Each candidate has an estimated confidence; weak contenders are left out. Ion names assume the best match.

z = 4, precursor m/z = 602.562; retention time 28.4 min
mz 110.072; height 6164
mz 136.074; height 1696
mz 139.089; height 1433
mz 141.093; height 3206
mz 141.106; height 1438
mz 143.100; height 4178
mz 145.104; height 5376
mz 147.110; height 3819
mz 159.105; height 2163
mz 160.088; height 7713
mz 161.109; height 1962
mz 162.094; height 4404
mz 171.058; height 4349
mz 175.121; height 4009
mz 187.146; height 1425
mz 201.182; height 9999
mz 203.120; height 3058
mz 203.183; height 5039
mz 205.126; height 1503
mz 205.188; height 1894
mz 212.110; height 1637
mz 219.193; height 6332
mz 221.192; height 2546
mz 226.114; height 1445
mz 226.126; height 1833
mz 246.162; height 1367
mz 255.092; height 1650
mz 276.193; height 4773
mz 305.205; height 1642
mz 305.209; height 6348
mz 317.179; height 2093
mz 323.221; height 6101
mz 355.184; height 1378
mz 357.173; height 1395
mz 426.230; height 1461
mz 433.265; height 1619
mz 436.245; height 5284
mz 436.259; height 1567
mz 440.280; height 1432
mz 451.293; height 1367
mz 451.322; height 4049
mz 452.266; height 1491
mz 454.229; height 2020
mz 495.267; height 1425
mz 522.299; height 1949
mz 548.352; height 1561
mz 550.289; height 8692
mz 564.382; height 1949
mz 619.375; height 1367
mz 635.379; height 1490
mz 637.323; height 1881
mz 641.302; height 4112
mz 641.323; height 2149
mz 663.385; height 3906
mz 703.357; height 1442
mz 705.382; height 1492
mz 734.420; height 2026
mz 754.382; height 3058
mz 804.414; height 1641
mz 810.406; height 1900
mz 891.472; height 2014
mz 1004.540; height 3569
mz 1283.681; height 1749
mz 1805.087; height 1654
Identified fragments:
175.121  y1 +R
641.302  y6
754.382  y7 +I
1004.540  y9 +LH
436.259  b1 +[iTRAQ8plex]-M
550.289  b2 +N
663.385  b3 +L
734.420  b4 +A
804.414  b5-NH3
522.299  a2
635.379  a3
454.229  internal PQEV
110.072  immonium H
Match: [iTRAQ8plex]-MNLASEPQEVLHIGSAHNR
Match confidence: 90%
Modifications: an iTRAQ 8-plex tag on the N-terminus
Chemical formula: C95[13C]7H167N32[15N]O32S
Bonds covered: 8 of 18
Protein: PDZ and LIM domain protein 1 (Pdlim1, O70400)
Position in protein: 104-122
Organism: Mus musculus
Measured neutral mass: 2406.219 Da

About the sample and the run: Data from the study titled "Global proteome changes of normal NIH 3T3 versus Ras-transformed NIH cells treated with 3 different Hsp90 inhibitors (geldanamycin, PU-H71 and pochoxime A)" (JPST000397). Biological source: Mus musculus. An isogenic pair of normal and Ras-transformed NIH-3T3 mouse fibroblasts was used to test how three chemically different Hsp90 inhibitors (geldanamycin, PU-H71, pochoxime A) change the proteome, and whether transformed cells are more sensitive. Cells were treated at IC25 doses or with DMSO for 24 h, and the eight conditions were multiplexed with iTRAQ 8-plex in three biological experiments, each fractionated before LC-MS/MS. Conditions of this sample: material: cultured fibroblast cells; time: 24 h treatment; medium: DMEM with 10% fetal bovine serum; mixed in run: normal NIH-3T3 and Ras-transformed NIH-3T3 cells treated with vehicle (DMSO), geldanamycin, PU-H71 or pochoxime A. Protein cleavage by trypsin. Instrument of acquisition: TripleTOF 5600.